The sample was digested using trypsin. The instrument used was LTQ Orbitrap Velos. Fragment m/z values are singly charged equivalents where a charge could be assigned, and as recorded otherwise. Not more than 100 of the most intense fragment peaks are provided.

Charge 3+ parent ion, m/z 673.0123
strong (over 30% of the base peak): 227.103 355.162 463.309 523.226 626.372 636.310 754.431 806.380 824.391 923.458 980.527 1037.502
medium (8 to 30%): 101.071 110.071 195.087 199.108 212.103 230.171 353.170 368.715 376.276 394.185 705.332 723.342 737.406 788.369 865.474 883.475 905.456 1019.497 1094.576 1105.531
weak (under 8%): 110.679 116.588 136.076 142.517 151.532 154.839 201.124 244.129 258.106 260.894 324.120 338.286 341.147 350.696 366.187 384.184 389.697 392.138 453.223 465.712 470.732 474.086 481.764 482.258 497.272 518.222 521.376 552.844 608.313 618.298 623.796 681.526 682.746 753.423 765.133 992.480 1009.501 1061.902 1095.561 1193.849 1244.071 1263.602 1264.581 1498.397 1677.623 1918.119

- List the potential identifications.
  #1 HGAGAEISTVNPEQYSK(tmt): high

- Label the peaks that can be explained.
  y1 at 376.276, y2 at 463.309, y3 at 626.372, y4 at 754.431, y5 at 883.475, y6 at 980.527, y7 at 1094.576, b2 at 195.087, b5 at 394.185, b6 at 523.226, b7 at 636.310, b8 at 723.342, b9 at 824.391, b10 at 923.458, b11 at 1037.502, b13 at 1263.602, y4-NH3 at 737.406, y4-H2O^2 at 368.715, y6-H2O^2 at 481.764, y6-NH3^2 at 482.258, b7-H2O at 618.298, b8-H2O at 705.332, b8-H2O^2 at 353.170, b9-H2O at 806.380, b10-H2O at 905.456, b11-H2O at 1019.497, b13-NH3^2 at 623.796, a5 at 366.187, a7 at 608.313, a11 at 1009.501, int(PE-CO) at 199.108, int(IS) at 201.124, int(NP) at 212.103, int(PE) at 227.103, int(NPE) at 341.147, int(PEQ) at 355.162, int(PEQY) at 518.222, immonium Q at 101.071, immonium H at 110.071, immonium Y at 136.076, cleaved tag at 230.171

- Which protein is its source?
  Phosphatidylinositol 5-phosphate 4-kinase type-2 alpha (Pip4k2a, O70172), residues 379 to 395 (shared; other genes: 1).

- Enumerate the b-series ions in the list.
  b2, b5, b6, b7, b8, b9, b10, b11 and b13.

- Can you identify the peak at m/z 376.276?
  Identity of m/z 376.276: y1 - the last residue (K), charge 1+.